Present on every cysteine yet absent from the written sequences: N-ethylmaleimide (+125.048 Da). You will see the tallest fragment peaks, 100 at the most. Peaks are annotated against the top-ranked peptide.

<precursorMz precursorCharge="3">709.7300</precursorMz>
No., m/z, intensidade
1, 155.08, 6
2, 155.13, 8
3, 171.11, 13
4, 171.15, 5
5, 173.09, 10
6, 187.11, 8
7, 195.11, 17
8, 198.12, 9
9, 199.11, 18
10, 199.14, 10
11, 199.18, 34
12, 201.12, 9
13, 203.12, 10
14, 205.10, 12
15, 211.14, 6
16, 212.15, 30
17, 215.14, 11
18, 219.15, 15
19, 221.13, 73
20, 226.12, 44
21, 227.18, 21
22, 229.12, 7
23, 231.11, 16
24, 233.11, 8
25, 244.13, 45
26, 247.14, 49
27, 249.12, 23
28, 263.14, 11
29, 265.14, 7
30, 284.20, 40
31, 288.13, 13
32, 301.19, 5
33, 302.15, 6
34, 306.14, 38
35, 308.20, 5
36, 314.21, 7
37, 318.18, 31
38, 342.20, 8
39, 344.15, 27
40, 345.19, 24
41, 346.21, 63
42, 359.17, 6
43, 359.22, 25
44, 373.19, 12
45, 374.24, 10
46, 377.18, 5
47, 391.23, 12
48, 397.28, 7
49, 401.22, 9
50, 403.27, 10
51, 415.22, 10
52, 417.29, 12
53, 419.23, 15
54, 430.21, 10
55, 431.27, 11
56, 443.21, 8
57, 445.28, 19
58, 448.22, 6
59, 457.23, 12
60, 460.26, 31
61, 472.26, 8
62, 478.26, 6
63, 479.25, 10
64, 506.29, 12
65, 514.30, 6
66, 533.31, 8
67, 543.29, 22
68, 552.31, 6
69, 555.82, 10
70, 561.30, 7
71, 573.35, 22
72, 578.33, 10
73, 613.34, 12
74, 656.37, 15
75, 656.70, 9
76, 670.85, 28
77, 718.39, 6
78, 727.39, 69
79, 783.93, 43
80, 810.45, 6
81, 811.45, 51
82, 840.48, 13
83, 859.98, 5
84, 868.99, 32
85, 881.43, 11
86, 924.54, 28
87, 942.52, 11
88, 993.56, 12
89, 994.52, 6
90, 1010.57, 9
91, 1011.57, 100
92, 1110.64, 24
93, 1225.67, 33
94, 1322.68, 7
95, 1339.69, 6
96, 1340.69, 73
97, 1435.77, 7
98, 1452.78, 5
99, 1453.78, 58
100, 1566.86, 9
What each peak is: 155.13 y1 +K[Label:13C(6)15N(2)] | 212.15 y2 +G | 359.22 y3 +F | 460.26 y4 +T | 573.35 y5 +L | 811.45 y7 +TH | 924.54 y8 +L | 1011.57 y9 +S | 506.29 y9^2 | 1110.64 y10 +V | 555.82 y10^2 | 1225.67 y11 +D | 613.34 y11^2 | 1340.69 y12 +D | 670.85 y12^2 | 1453.78 y13 +L | 727.39 y13^2 | 1566.86 y14 +I | 783.93 y14^2 | 840.48 y15^2 +L | 868.99 y16^2 +G | 942.52 y17^2 +F | 244.13 b3 +AAT | 448.22 b5 +FG | 561.30 b6 +L | 993.56 y9-18 | 1322.68 y12-18 | 1435.77 y13-18 | 718.39 y13-18^2 | 859.98 y16-18^2 | 226.12 b3-18 | 373.19 b4-18 | 430.21 b5-18 | 543.29 b6-18 | 656.37 b7-18 | 533.31 a6 | 155.08 internal AT-18 | 171.11 internal GL | 173.09 internal AT | 187.11 internal VS | 199.18 internal LI-28 | 201.12 internal SL | 205.10 internal FG | 215.14 internal LT | 221.13 internal TF-28 | 227.18 internal LI | 229.12 internal LD | 231.11 internal TF-18 | 249.12 internal TF | 284.20 internal GLI | 288.13 internal TFG-18 | 306.14 internal TFG | 318.18 internal FGL | 342.20 internal ILD | 344.15 internal LDD | 377.18 internal ATFG | 397.28 internal GLIL | 415.22 internal DVSL | 419.23 internal TFGL | 431.27 internal FGLI | 443.21 internal LDDV | 457.23 internal ILDD
Putative peptide: AATFGLILDDVSLTHLTFGK[Label:13C(6)15N(2)]
Estimated confidence: 90%
PTMs: a heavy SILAC label on K20 | Formula: C92[13C]6H155N21[15N]2O29 | Precursor mass error: +8.4 ppm | Matched intensity: 75% | Bonds covered: 16 of 19 | Stretches of unproven order: A1-T3, T14-H15

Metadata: For digestion, trypsin was used. MS instrument: Q Exactive HF | fragmentation: HCD.